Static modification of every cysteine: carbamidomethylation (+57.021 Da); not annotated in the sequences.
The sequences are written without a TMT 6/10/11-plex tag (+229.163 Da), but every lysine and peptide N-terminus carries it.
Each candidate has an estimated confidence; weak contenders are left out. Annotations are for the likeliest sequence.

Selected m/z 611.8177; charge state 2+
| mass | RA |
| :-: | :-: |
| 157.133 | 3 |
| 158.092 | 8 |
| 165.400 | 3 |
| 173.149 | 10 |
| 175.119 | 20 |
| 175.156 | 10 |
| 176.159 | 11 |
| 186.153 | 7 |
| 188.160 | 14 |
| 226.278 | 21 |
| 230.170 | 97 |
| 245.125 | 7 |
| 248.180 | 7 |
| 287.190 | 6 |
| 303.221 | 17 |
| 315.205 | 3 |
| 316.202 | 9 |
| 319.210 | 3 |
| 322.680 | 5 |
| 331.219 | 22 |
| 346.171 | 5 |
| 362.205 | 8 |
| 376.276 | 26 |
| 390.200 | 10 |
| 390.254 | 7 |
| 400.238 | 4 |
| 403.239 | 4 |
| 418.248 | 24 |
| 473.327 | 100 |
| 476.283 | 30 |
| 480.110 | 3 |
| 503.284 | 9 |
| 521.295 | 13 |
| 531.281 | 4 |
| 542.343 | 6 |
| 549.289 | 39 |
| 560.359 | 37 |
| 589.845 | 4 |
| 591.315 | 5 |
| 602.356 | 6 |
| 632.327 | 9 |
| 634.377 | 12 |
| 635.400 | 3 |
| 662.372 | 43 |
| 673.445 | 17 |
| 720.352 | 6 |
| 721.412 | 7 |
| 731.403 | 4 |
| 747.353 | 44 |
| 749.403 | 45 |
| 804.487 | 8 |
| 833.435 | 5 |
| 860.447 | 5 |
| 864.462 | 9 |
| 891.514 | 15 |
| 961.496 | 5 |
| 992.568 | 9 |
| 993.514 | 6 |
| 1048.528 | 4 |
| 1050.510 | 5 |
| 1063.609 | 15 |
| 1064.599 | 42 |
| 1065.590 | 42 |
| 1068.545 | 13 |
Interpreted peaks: whole tag at 230.170, b4+ at 747.353, y4+ at 476.283, y1+ at 175.119, b1+ at 390.200, b2+ at 503.284, b3+ at 632.327, y1-NH3+ at 158.092, a1+ at 362.205, y2-NH3+ at 245.125, y6+ at 720.352, y5+ at 591.315, y3-NH3+ at 346.171, y7+ at 833.435
Shortlist:
#1 CLEDLTSR (very high)
Modifications: only the fixed ones; Share of listed intensity explained: 26%; Backbone bonds with an ion: 5 of 7; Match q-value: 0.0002; Order not fixed by the main ion series: L5-S7

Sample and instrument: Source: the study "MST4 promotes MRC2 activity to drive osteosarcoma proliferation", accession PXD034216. Source organism: Homo sapiens. Protein cleavage by trypsin. Instrument: Orbitrap Fusion, HCD.